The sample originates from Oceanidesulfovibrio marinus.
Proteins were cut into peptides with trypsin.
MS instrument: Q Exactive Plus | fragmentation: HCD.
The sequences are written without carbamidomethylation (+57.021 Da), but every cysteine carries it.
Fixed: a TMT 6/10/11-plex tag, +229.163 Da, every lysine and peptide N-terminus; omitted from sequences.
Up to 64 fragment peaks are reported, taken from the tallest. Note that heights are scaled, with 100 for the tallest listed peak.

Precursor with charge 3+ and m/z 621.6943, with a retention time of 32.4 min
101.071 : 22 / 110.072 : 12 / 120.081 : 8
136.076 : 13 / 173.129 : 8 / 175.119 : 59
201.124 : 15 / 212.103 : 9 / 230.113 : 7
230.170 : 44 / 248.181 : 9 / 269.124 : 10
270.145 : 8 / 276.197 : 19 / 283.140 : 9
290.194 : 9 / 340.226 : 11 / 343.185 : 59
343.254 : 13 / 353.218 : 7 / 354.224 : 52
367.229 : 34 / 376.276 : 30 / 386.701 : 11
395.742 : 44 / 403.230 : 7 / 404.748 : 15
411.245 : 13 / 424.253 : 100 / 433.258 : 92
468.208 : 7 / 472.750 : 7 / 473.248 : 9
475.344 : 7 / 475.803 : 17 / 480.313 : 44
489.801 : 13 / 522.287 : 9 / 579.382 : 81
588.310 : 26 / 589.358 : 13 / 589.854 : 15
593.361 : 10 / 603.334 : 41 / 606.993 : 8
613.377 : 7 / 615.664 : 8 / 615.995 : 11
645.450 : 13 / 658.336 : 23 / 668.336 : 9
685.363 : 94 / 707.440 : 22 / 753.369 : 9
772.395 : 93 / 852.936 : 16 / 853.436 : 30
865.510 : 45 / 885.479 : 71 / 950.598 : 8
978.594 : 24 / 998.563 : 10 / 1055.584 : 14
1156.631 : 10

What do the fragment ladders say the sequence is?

The uncharged mass of the precursor at m/z 621.6943 (3+) is 1862.061 Da.

Reading from the C-terminal end, the y series starts at water plus a proton (19.018):
y1 175.119: +156.101 = R
y3 403.230: +228.111 = a gap that may be D + L/I, or E + V, or M + P (this step gives no order)
y5 588.310: +185.080 = a gap that may be A + N, or G + Q (this step gives no order)
y6 685.363: +97.053 = P
y7 772.395: +87.032 = S
y8 885.479: +113.084 = L/I
y9 998.563: +113.084 = L/I
y10 1055.584: +57.021 = G
y11 1156.631: +101.047 = T
Remaining mass between the last y ion and MH+: 706.44 = an unresolved gap

b series read N-terminus first; origin at a proton (1.007):
b1 367.229: +366.222 = H with the terminal +229.16
b2 480.313: +113.084 = L/I
b3 579.382: +99.069 = V
b4 707.440: +128.058 = Q
b6 865.510: +158.070 = a gap that may be A + S, or G + T (this step gives no order)
b7 978.594: +113.084 = L/I

Result: HLVQTGLLSP<185.080><228.111>R, incomplete where a mass is shown. L is written for L/I.

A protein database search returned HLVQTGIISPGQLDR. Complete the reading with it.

- GQ: calculated 185.080, observed 185.080
- LD: calculated 228.111, observed 228.111
Whole peptide: calculated 1862.058 Da, measured 1862.061.

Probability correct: 99%
Fragment assignments: 424.25 b6-H2O²⁺; 685.36 y6; 772.40 y7; 433.26 b6²⁺; 579.38 b3; 885.48 y8; 175.12 y1; 343.19 y6²⁺; 354.22 b4²⁺; 865.51 b6; 480.31 b2; 230.17 intact tag; 395.74 b5-H2O²⁺; 367.23 b1; 588.31 y5; 978.59 b7; 101.07 immonium Q; 707.44 b4; 404.75 b5²⁺; 589.85 b9²⁺; 201.12 int(IS); 1055.58 y10; 489.80 b7²⁺; 110.07 immonium H; 386.70 y7²⁺; 1156.63 y11; 998.56 y9; 283.14 int(PGQ); 290.19 b3²⁺; 212.10 int(QT-H2O); 668.34 y6-NH3; 173.13 int(IS-CO); 950.60 a7; 403.23 y3; 230.11 int(QT)